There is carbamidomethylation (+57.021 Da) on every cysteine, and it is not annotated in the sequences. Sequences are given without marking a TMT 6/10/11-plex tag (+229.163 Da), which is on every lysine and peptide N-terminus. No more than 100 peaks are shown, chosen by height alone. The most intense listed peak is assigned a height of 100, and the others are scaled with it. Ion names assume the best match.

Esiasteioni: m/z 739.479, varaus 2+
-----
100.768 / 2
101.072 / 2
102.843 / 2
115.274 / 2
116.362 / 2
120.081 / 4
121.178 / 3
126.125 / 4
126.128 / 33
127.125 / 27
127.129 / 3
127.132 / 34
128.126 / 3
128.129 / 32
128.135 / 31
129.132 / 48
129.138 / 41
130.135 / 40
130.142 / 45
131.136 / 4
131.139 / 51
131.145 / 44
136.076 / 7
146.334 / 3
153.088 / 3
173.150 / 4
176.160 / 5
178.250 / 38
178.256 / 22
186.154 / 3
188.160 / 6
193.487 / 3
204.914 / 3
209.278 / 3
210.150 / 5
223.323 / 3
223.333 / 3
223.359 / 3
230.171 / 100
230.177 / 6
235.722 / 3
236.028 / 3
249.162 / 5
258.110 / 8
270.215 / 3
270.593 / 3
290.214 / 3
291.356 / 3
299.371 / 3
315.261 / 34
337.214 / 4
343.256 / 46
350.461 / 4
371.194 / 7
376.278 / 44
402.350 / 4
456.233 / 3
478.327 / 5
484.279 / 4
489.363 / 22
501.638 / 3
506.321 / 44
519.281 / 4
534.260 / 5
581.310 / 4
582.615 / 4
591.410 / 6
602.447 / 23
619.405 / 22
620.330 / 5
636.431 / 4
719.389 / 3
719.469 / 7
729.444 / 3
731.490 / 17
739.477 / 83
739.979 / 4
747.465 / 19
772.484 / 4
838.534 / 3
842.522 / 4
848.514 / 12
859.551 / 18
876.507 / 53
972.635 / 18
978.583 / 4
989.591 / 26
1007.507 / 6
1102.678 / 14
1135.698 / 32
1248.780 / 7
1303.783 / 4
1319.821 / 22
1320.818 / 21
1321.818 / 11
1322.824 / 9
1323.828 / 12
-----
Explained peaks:
230.171,intact tag
739.477,precursor++
876.507,b5
131.139,tag reporter
129.132,tag reporter
343.256,b1
130.142,tag reporter
506.321,b2
131.145,tag reporter
376.278,y1
129.138,tag reporter
130.135,tag reporter
127.132,tag reporter
315.261,a1
126.128,tag reporter
1135.698,y7
128.129,tag reporter
128.135,tag reporter
127.125,tag reporter
989.591,b6
602.447,y3
619.405,b3
489.363,y2
747.465,b4
859.551,y5
972.635,y6
731.490,y4
1102.678,b7
848.514,a5
258.110,int. QE
371.194,int. LQE
136.076,immonium Y
719.469,a4
591.410,a3
534.260,int. YLQE
478.327,a2
131.136,tag reporter
842.522,y5-NH3
484.279,int. LQEL
739.979,precursor++ isotope
126.125,tag reporter
127.129,tag reporter
128.126,tag reporter
101.072,immonium Q
Matches:
#1 IYLQELIK (high)
Share of listed intensity explained: 79%
From protein: Transcriptional regulator, PadR-like family (Dhaf_0503, B8FU21)
Organism: Desulfitobacterium hafniense
Precursor neutral mass: 1476.943 Da
Order taken from the database: none

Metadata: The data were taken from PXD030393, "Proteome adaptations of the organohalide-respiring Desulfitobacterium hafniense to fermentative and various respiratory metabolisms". The biological material was derived from Desulfitobacterium hafniense DCB-2. Sample details: strain: DCB-2; material: cells; extract: OFF-Gel peptide fraction; fraction: 07. The digestion used trypsin. Measured on Orbitrap Fusion Lumos (HCD).